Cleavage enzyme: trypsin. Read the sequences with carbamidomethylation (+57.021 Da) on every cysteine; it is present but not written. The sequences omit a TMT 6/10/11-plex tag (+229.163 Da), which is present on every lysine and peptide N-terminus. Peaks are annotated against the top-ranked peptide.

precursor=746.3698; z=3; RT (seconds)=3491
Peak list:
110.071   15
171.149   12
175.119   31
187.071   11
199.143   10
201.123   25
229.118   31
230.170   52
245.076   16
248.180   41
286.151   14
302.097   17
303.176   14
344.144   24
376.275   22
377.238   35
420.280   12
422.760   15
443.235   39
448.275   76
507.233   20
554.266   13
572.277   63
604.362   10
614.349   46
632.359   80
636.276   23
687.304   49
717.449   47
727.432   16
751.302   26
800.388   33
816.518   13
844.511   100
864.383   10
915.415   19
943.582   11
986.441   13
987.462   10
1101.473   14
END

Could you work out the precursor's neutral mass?
2236.088 Da, from (m/z − 1.00728) × 3.

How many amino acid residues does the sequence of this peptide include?
Peptide length = 18 residues.

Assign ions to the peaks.
175.119,y1 +R
303.176,y2 +Q
507.233,y4 +GM(+15.99)
636.276,y5 +E
751.302,y6 +D
864.383,y7 +I
377.238,b1 +F
448.275,b2 +A
632.359,b4 +PS
844.511,b6 +LV
943.582,b7 +V
286.151,y2-NH3
443.235,y4-CH4SO
572.277,y5-CH4SO
687.304,y6-CH4SO
800.388,y7-CH4SO
915.415,y8-CH4SO
1101.473,y10-CH4SO
614.349,b4-H2O
727.432,b5-H2O
420.280,a2
604.362,a4
816.518,a6
171.149,VV-CO internal
187.071,DA internal
199.143,VV internal
201.123,SL internal
229.118,VE internal
245.076,ED internal
302.097,DAD internal
344.144,VED internal
230.170,tag ion

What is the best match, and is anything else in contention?
FAPSLVVEDADIDEGM(+15.99)QR
Assignment confidence: 0.99
Alternative assignments: n/a

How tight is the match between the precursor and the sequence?
The computed m/z is 746.3701; the error is therefore -0.4 ppm.

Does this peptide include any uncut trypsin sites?
Zero missed sites.

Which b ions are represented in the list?
b1, b2, b4, b6 and b7.